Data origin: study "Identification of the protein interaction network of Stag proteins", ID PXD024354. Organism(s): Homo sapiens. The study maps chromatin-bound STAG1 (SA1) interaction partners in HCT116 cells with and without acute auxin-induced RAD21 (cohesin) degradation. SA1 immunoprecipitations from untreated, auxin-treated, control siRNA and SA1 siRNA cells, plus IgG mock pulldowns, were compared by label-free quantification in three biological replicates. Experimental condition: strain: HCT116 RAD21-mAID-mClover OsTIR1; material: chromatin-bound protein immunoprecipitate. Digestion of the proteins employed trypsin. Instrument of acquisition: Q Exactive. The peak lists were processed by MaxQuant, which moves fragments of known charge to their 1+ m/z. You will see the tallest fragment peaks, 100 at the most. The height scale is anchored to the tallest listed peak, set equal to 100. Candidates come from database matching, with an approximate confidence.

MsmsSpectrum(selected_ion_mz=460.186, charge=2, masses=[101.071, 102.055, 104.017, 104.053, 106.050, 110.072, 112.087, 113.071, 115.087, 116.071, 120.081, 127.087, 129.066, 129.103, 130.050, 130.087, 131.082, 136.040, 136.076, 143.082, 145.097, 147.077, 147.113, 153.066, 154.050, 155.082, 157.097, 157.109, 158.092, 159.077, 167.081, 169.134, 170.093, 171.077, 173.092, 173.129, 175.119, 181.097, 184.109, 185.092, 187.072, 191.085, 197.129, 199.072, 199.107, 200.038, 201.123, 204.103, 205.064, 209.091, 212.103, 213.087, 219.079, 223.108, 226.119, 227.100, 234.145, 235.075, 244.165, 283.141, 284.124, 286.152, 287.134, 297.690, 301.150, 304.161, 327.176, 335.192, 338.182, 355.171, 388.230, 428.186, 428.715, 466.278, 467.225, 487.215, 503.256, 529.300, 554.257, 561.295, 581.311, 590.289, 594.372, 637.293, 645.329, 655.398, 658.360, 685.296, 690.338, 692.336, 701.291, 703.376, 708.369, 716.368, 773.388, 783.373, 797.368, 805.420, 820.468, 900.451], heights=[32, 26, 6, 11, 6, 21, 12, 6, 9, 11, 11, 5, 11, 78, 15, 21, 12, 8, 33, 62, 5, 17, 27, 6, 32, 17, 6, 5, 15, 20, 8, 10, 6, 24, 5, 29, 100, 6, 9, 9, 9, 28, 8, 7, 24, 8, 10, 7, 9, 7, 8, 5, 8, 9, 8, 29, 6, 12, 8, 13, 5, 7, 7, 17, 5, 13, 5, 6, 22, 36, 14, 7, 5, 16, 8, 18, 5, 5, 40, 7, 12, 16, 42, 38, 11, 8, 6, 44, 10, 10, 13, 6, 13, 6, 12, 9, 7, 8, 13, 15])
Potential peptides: {"SM[Oxidation]MSYER": 0.80, "SMM[Oxidation]SYER": 0.20}
Same sequence; the site is what is uncertain.
Observed mass: 918.357 Da
Explained peaks under the best match: 102.055 (imm(E)), 104.053 (imm(M)), 112.087 (imm(R-17)), 136.076 (imm(Y)), 157.109 (y1-18), 158.092 (y1-17), 171.077 (b2-64), 175.119 (y1), 235.075 (b2), 286.152 (y2-18), 287.134 (y2-17), 304.161 (y2), 428.186 (precursor-64(2+)), 467.225 (y3), 554.257 (y4), 685.296 (y5)